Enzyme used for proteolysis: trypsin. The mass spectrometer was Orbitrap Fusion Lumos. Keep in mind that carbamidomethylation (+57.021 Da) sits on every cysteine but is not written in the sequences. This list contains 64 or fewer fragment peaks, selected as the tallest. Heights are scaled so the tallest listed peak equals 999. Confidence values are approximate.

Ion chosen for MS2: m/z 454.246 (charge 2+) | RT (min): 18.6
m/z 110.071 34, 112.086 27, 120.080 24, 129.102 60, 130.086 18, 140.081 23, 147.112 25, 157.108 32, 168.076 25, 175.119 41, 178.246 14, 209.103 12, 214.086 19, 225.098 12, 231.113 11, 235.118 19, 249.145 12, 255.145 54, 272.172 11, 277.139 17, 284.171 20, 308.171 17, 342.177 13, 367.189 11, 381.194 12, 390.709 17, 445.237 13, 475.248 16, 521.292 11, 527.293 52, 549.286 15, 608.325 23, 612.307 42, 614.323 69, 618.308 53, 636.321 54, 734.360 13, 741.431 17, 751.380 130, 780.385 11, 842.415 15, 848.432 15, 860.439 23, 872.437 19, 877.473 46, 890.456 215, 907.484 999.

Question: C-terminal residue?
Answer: That is arginine (R).

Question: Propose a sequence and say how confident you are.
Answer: RHSPASPR (confidence 99%)

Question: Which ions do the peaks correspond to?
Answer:
- y1, 175.119
- y2, 272.172
- y5, 527.293
- y6, 614.323
- y7, 751.380
- b3, 381.194
- b5, 549.286
- b6, 636.321
- b7^2, 367.189
- y1-H2O, 157.108
- y2-NH3, 255.145
- y3-NH3, 342.177
- y7-NH3, 734.360
- b2-NH3, 277.139
- b4-NH3^2, 231.113
- b6-H2O, 618.308
- a5, 521.292
- a6, 608.325
- precursor-H2O^2, 445.237
- precursor, 907.484
- imm. H, 110.071
- imm. R-NH3, 112.086

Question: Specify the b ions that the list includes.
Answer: b3, b5, b6 and b7.

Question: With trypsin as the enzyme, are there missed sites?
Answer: It contains 1, located after R1.

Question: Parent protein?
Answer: Uncharacterized protein (g.32128, A0A1B6EJF4, Cuerna arida), residues 17 to 24 (not unique: other genes encoding it, 1).